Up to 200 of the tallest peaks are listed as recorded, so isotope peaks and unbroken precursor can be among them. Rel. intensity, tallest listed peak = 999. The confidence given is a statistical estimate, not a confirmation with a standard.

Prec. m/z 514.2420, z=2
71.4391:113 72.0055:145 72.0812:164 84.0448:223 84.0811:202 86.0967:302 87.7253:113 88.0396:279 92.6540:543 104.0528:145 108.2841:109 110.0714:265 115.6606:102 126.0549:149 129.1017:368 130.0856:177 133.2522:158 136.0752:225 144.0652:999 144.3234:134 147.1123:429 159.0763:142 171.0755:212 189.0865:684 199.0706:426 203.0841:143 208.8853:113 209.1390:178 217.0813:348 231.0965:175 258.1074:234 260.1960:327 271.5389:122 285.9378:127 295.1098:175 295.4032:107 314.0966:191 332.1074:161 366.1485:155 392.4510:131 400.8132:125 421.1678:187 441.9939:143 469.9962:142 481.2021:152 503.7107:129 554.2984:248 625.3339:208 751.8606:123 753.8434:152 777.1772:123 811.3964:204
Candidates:
* DTDAAYMIK, 99%
Formula: C44H70N10O16S; Calculated monoisotopic mass: 1026.4692 Da; Intensity explained: 48%; Protein: Keratin, type II cytoskeletal 8-like (LOC115583920, A0A671XHD7); Precursor neutral mass: 1026.469 Da; Order not fixed by the main ion series: D1-T2, Y6-M7
Assigned peaks:
189.09 → a2
147.11 → y1
199.07 → b2-H2O
129.10 → y1-H2O
217.08 → b2
260.20 → y2
86.10 → imm(L/I)
88.04 → a1
554.30 → y4
258.11 → int DAA
136.08 → imm(Y)
625.33 → y5
811.40 → y7
84.08 → imm(K-NH3)
314.10 → b3-H2O
421.17 → int DAAY
130.09 → y1-NH3
332.11 → b3
366.15 → int AYM
104.05 → imm(M)

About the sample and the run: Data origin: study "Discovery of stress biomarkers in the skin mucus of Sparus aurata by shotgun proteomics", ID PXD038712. Sampled organism(s): Sparus aurata. Recorded for this sample: material: skin mucus; treatment: hypoxia. Digestion: trypsin. Mass spectrometer used: Q Exactive.